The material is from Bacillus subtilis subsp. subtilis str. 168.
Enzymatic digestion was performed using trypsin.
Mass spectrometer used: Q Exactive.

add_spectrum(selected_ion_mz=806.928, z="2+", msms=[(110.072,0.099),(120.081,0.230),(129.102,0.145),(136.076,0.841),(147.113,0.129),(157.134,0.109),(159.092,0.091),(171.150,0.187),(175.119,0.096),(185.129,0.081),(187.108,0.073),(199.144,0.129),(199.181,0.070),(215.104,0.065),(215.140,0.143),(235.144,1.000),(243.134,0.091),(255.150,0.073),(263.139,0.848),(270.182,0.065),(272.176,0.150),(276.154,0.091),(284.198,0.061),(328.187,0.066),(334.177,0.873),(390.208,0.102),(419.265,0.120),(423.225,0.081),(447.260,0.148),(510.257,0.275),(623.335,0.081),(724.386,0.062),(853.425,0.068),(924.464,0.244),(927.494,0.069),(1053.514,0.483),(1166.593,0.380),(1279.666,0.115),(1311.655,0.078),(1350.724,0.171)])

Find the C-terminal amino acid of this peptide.
The residue is lysine (K).

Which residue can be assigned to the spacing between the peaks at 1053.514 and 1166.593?
Spacing 113.079 -> leucine or isoleucine (L/I), residue mass 113.084.

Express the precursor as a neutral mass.
Take the m/z, subtract 1.00728, multiply what remains by 2, and you get 1611.841 Da.

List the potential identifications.
YVALIEAETISFEK
Conf.: 0.99

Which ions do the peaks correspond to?
120.08 Imm-F | 129.10 y(1)-H2O | 136.08 Imm-Y | 147.11 y(1) | 157.13 internal AL-CO | 185.13 internal AL | 215.14 internal TI | 235.14 a(2) | 243.13 internal IE | 263.14 b(2) | 276.15 y(2) | 284.20 internal VAL | 334.18 b(3) | 419.27 a(4) | 423.23 y(3) | 447.26 b(4) | 510.26 y(4) | 623.34 y(5) | 724.39 y(6) | 853.43 y(7) | 924.46 y(8) | 1053.51 y(9) | 1166.59 y(10) | 1279.67 y(11) | 1350.72 y(12)

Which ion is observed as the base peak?
The peak at m/z 235.144 belongs to a(2), i.e. the first 2 residues (YV), charge 1+, minus CO.

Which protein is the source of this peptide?
Uncharacterized protein YetN (yetN, O06490), residues 316 to 329.

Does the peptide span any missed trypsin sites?
There are none.

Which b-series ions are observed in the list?
b2, b3 and b4.